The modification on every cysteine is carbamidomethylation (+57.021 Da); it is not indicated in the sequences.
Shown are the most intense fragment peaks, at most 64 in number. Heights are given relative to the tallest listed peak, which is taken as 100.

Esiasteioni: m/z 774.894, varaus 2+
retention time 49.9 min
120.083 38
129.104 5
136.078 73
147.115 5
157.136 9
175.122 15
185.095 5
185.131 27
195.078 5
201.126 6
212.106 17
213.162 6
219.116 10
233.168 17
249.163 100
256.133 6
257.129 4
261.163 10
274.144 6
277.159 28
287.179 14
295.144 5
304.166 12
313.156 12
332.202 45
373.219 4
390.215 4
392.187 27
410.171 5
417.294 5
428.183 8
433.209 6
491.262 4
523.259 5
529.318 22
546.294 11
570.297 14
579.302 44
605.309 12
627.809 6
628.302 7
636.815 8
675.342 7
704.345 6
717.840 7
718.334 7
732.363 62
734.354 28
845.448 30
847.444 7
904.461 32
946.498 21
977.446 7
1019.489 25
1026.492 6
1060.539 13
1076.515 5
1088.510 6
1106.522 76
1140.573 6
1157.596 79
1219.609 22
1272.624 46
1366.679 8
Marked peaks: y1 at 175.122; y2 at 304.166; y3 at 433.209; y4 at 546.294; y5 at 675.342; y6 at 732.363; y7 at 845.448; y8 at 946.498; y9 at 1060.539; y10 at 1157.596; y10++ at 579.302; y11 at 1272.624; y11++ at 636.815; b2 at 277.159; b3 at 392.187; y10-NH3 at 1140.573; y10-H2O++ at 570.297; y11-H2O++ at 627.809; y11-NH3++ at 628.302; a2 at 249.163; int PN at 212.106; int PNT-H2O at 295.144; int PNT at 313.156; int DPNT at 428.183; imm(Y) at 136.078
Interpretation: YIDPNTLGELEER - 0.99
Calculated monoisotopic mass: 1547.7468 Da
Matched intensity: 56%
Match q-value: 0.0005
Organism: Brochothrix thermosphacta
Observed mass: 1547.773 Da
Specificity: one end was not made by the enzyme

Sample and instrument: Experimental condition: material: bacterial cells; medium: meat simulation medium; time: exponential growth phase. The proteins underwent trypsin digestion. Spectra from Q Exactive HF-X, fragmentation method HCD.